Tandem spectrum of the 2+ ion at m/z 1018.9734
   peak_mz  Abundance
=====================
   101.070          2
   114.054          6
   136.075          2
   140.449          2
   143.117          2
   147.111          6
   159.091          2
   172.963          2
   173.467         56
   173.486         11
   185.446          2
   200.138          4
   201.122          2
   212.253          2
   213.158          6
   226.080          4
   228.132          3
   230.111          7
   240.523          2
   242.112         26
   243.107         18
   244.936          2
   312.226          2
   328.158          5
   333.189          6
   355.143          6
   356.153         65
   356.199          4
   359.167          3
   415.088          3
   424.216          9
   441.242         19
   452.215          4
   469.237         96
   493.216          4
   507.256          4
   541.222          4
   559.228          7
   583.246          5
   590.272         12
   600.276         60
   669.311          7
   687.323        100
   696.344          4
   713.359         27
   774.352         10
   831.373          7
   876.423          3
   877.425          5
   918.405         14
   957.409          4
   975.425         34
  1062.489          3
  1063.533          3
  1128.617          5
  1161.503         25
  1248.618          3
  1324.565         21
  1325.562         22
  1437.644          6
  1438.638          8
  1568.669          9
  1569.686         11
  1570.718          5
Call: [Acetyl]-AQNIMLYWGSGSPPC[Carbamidomethyl]WK
Estimated confidence: 99%
Bonds covered: 16 of 16
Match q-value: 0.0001
Precursor neutral mass: 2035.932 Da
Order not fixed by the main ion series: none
Fragment annotation: 687.323: y5, 469.237: b4, 356.153: b3, 600.276: b5, 975.425: y9, 713.359: b6, 242.112: b2, 1161.503: y10, 1325.562: y11 M+1, 1324.565: y11, 441.242: a4, 243.107: int QN, 918.405: y8, 590.272: y4, 774.352: y6, 1438.638: y12 M+1, 831.373: y7, 333.189: y2, 114.054: b1, 355.143: int PPC[Carbamidomethyl], 1437.644: y12, 147.111: y1, 328.158: a3, 583.246: b5-NH3, 493.216: y3, 452.215: b4-NH3, 541.222: int PPC[Carbamidomethyl]W, 200.138: int NI-CO, 957.409: y9-H2O, 876.423: b7, 228.132: int NI, 1062.489: b8, 136.075: Y immonium, 159.091: W immonium, 101.070: Q immonium

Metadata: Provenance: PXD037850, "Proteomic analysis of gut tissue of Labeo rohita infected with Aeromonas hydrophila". The biological material was derived from Labeo rohita. Experimental condition: material: intestine tissue; treatment: vehicle (PBS injection); time: 48 hours post infection. The protein sample was treated with trypsin for digestion. Acquisition: HCD on Orbitrap Fusion.